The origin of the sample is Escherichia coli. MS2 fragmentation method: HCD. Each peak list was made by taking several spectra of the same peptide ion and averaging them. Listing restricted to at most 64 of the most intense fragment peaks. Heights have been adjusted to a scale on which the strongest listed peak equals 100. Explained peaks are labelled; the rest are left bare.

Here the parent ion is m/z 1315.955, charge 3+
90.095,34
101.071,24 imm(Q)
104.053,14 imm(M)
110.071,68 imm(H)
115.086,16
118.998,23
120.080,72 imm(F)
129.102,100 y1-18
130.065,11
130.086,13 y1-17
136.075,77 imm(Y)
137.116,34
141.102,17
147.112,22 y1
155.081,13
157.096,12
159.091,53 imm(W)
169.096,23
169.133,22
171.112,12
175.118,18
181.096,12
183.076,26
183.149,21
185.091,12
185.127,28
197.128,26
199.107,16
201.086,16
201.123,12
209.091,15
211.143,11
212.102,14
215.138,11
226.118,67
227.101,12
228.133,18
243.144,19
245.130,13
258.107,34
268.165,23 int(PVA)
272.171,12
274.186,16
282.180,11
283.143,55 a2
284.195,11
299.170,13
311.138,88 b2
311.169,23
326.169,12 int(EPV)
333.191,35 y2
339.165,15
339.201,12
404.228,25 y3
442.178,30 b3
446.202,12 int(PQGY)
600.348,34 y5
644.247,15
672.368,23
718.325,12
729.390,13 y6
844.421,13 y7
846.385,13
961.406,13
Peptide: YFMLNKPQGYVC(+57.02)STDDPDHPTVLYFLDEPVAWK (confidence 90%)
Chemical formula: C183H261N41O53S2
Calculated monoisotopic mass: 3944.8430 Da
Order not fixed by the main ion series: Y1-F2, L4-L26, P29-V30